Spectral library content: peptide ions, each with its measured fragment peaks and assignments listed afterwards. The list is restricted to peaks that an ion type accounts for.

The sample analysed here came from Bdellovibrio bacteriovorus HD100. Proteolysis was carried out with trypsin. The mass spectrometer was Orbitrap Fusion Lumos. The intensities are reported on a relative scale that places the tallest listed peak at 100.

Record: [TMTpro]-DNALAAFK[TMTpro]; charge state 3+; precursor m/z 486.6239
- 120.081[21%] immonium F
- 299.697[6%] y2(2+)
- 305.214[7%] whole tag
- 420.240[6%] b1
- 451.319[94%] y1
- 506.288[3%] a2
- 534.284[31%] b2
- 577.324[16%] a3
- 598.388[24%] y2
- 605.320[100%] b3
- 669.424[14%] y3
- 690.408[5%] a4
- 718.405[22%] b4
- 740.461[8%] y4
- 789.441[9%] b5
- 860.478[3%] b6
Confidence: very high

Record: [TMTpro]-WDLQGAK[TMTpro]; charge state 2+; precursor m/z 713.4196
- 305.213[58%] whole tag
- 451.319[100%] y1
- 491.292[13%] b1
- 579.376[33%] y3
- 606.320[38%] b2
- 704.416[15%] precursor-H2O(2+)
- 704.906[38%] precursor-NH3(2+)
- 707.432[10%] y4
- 719.408[17%] b3
- 820.519[19%] y5
- 847.468[32%] b4
- 935.547[17%] y6
- 947.526[13%] a6
- 975.519[60%] b6
Confidence: very high